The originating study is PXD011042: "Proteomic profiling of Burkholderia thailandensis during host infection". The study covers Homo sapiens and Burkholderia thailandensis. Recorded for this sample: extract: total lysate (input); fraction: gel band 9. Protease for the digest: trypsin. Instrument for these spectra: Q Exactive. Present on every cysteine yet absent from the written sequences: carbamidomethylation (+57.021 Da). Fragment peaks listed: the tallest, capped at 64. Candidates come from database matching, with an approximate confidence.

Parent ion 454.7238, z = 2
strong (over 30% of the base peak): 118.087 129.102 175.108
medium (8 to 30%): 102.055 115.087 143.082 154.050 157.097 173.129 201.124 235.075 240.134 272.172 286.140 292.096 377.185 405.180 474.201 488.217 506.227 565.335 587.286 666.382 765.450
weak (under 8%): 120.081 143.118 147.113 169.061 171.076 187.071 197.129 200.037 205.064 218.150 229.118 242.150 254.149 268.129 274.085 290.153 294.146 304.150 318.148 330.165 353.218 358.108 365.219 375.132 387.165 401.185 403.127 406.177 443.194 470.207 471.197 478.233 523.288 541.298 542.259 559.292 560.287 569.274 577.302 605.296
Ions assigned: y1 (118.09); y2 (175.11); y3 (304.15); b2 (235.08); b3 (292.10); b4 (405.18); b5 (506.23); b6 (605.30); y2-H2O (157.10); y3-H2O (286.14); b2-CH4SO (171.08); b3-H2O (274.09); b4-H2O (387.17); b5-H2O (488.22); b6-CH4SO (541.30); b6-H2O (587.29); a4 (377.19); a5 (478.23); a6 (577.30); EG-H2O internal (169.06); TV-CO internal (173.13); EG internal (187.07); TV internal (201.12); M[Oxidation]G internal (205.06); VE internal (229.12); M[Oxidation]GI internal (318.15); TVE internal (330.17); imm E (102.06)
Ranked matches:
1) SM[Oxidation]GITVEGV, probability 99%
PTMs: oxidation on M2; Elemental formula: C37H65N9O15S; Precursor error: +1.1 ppm; Intensity explained: 59%; Bonds covered: 7 of 8; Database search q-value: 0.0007; Precursor neutral mass: 907.433 Da